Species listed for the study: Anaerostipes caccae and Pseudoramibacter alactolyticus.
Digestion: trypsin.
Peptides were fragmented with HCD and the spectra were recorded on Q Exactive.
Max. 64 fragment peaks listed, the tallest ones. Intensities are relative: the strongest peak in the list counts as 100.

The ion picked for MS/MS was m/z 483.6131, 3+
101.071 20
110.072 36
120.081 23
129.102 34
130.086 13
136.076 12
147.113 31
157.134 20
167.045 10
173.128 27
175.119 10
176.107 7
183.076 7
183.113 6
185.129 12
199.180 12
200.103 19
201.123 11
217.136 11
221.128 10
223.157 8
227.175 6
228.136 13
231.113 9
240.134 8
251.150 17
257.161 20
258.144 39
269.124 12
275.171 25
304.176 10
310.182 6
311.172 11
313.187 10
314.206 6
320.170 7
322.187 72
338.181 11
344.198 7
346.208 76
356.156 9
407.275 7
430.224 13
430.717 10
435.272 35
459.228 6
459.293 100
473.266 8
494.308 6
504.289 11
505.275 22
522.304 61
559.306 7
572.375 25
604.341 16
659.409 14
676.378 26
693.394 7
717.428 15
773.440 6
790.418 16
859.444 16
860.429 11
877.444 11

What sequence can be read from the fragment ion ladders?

Precursor (3+) at m/z 483.6131: neutral mass 1447.817 Da.

Beginning at water plus a proton (19.018), read the y ions from the C-terminus:
y1 147.113: +128.095 = K
y2 275.171: +128.058 = Q
y3 346.208: +71.037 = A
y4 459.293: +113.085 = L/I
y5 572.375: +113.082 = L/I
y6 659.409: +87.034 = S
MH+ exceeds the last y ion by 789.42, corresponding to a gap of unknown composition

With a proton (1.007) as the starting point, the b ladder from the N-terminus reads:
b2 185.129: +184.122 = a gap (could be A + L/I, in either order)
b3 322.187: +137.058 = H
b4 435.272: +113.085 = L/I
b5 522.304: +87.032 = S
b7 676.378: +154.074 = a gap (could be G + P, in either order)
b8 790.418: +114.040 = N
b9 877.444: +87.026 = S

What the steps support is [184.122 Da]HLS[154.074 Da]NSLLAQK; they leave the rest open. Mass does not tell L from I, so L stands for either.

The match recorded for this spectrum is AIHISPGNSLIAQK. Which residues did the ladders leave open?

184.122 Da is AI, whose residues add up to 184.121.
154.074 Da is PG, whose residues add up to 154.074.
Whole peptide: calculated 1447.815 Da, measured 1447.817.

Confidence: 99%
Interpreted peaks: imm(Q) at 101.071, imm(H) at 110.072, y1-H2O at 129.102, y1-NH3 at 130.086, y1 at 147.113, a2 at 157.134, int IS-CO at 173.128, int IS-H2O at 183.113, b2 at 185.129, int LI-CO at 199.180, int AQ at 200.103, int IS at 201.123, int IH-CO at 223.157, int LI at 227.175, int IH at 251.150, y2-H2O at 257.161, y2-NH3 at 258.144, int PGN at 269.124, y2 at 275.171, b3-H2O at 304.176, b6++ at 310.182, int IAQ at 313.187, int SLI at 314.206, int HIS-H2O at 320.170, b3 at 322.187, int HIS at 338.181, y3 at 346.208, int SPGN at 356.156, a4 at 407.275, b9-H2O++ at 430.224, b9-NH3++ at 430.717, b4 at 435.272, y4 at 459.293, a5 at 494.308, b5-H2O at 504.289, b5 at 522.304, y5 at 572.375, y6 at 659.409, b7 at 676.378, b8 at 790.418, b9-H2O at 859.444, b9-NH3 at 860.429, b9 at 877.444